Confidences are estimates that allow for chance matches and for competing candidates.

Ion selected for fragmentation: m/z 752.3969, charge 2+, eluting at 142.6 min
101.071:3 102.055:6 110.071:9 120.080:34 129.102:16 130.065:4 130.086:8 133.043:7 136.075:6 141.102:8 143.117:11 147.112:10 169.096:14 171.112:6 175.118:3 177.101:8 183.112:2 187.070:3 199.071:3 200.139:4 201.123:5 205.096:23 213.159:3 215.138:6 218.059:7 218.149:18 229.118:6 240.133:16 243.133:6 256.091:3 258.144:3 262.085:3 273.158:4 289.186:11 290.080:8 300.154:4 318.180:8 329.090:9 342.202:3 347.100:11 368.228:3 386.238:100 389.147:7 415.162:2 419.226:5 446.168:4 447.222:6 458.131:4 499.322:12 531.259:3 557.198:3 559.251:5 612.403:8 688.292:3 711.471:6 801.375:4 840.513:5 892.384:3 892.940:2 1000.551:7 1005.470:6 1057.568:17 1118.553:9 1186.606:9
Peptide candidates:
- FGLEGC(cam)EVLIPAAK | 99%
Modifications: carbamidomethylation on C6
Monoisotopic mass: 1502.7803 Da
Error: -0.7 ppm
Bonds covered: 12 of 13
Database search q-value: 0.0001
Source protein: 2-oxoglutarate dehydrogenase, mitochondrial (bma-ogdh-1, A0A0H5S5J7)
Protein positions: 282-295
Observed mass: 1502.779 Da
Residues the ladder does not order: F1-G2
Annotated peaks:
m/z 102.06: immonium E
m/z 120.08: immonium F
m/z 129.10: y1-H2O
m/z 130.09: y1-NH3
m/z 133.04: immonium C(cam)
m/z 141.10: internal PA-CO
m/z 143.12: internal GL-CO
m/z 147.11: y1
m/z 169.10: internal PA
m/z 171.11: internal GL
m/z 177.10: a2
m/z 187.07: internal EG
m/z 200.14: y2-H2O
m/z 201.12: y2-NH3
m/z 205.10: b2
m/z 213.16: internal VL
m/z 215.14: internal LE-CO
m/z 218.06: internal GC(cam)
m/z 218.15: y2
m/z 229.12: internal EV
m/z 240.13: internal PAA
m/z 243.13: internal LE
m/z 262.09: internal C(cam)E-CO
m/z 289.19: y3
m/z 290.08: internal C(cam)E
m/z 300.15: internal GLE
m/z 318.18: b3
m/z 329.09: internal EGC(cam)-H2O
m/z 342.20: internal EVL
m/z 347.10: internal EGC(cam)
m/z 368.23: y4-H2O
m/z 386.24: y4
m/z 389.15: internal C(cam)EV
m/z 419.23: a4
m/z 446.17: internal GC(cam)EV
m/z 447.22: b4
m/z 499.32: y5
m/z 612.40: y6
m/z 711.47: y7
m/z 840.51: y8
m/z 892.38: b8
m/z 1000.55: y9
m/z 1005.47: b9
m/z 1057.57: y10
m/z 1118.55: b10
m/z 1186.61: y11

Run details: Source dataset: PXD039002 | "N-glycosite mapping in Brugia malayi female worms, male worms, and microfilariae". Taxonomy: Brugia malayi. Recorded for this sample: material: whole worms; time: adult male; treatment: PNGase F deglycosylation in 18O water; extract: total tryptic peptides (no enrichment). Protein cleavage by trypsin. The instrument used was Q Exactive.